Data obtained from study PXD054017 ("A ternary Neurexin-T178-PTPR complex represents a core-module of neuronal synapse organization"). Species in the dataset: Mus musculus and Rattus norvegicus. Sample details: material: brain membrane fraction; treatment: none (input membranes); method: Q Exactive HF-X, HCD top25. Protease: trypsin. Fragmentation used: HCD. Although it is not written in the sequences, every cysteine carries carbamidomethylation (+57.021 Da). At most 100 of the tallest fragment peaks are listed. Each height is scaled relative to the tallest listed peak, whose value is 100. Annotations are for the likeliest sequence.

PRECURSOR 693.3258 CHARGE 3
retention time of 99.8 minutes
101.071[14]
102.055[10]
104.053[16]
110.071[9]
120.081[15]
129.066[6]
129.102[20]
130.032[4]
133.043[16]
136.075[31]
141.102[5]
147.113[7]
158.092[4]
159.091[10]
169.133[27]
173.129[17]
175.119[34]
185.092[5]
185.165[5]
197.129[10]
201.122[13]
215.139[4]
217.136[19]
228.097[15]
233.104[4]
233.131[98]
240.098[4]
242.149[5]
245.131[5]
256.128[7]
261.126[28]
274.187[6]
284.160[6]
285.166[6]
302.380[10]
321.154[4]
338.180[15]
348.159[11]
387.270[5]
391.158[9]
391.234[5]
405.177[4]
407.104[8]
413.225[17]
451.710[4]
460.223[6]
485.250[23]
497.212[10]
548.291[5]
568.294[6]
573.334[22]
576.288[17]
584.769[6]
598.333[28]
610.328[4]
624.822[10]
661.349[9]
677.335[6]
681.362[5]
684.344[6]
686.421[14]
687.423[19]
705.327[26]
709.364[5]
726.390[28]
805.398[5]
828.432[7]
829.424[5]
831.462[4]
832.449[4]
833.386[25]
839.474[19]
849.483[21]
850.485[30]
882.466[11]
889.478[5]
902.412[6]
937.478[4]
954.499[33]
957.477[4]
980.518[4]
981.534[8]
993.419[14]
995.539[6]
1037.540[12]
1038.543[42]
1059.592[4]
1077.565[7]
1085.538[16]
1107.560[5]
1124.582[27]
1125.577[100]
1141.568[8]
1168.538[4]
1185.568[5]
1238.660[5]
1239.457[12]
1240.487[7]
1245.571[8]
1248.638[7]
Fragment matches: 101.071 imm. Q; 102.055 imm. E; 104.053 imm. M; 120.081 imm. F; 133.043 imm. C(cam); 136.075 imm. Y; 158.092 y1-NH3; 175.119 y1; 285.166 b2; 321.154 y2-NH3; 338.180 y2; 407.104 int(CMD); 413.225 b3; 485.250 y3; 497.212 b7^2; 548.291 a4; 576.288 b4; 598.333 y4; 677.335 a5; 705.327 b5; 709.364 y5-NH3; 726.390 y5; 805.398 a6; 833.386 b6; 839.474 y6; 937.478 y7-NH3; 954.499 y7; 993.419 b7; 1085.538 y8; 1245.571 y9
Interpretation: RQQYEQCMDLQLFYR [high]
PTMs: only the fixed ones
Elemental formula: C90H136N26O27S2
Theoretical neutral mass: 2076.9510 Da
Precursor error: +2.2 ppm
Explained intensity: 35%
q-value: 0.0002
Neutral mass: 2076.956 Da
Likely interfering peptide: M[+15.9949]ISGMYLGEIVR, charge 2, m/z 692.85; its peaks: 261.126 b2; 274.187 y2; 348.159 b3; 387.270 y3; 405.177 b4; 573.334 y5; 686.421 y6; 849.483 y7; 980.518 y8; 1037.540 y9; 1124.582 y10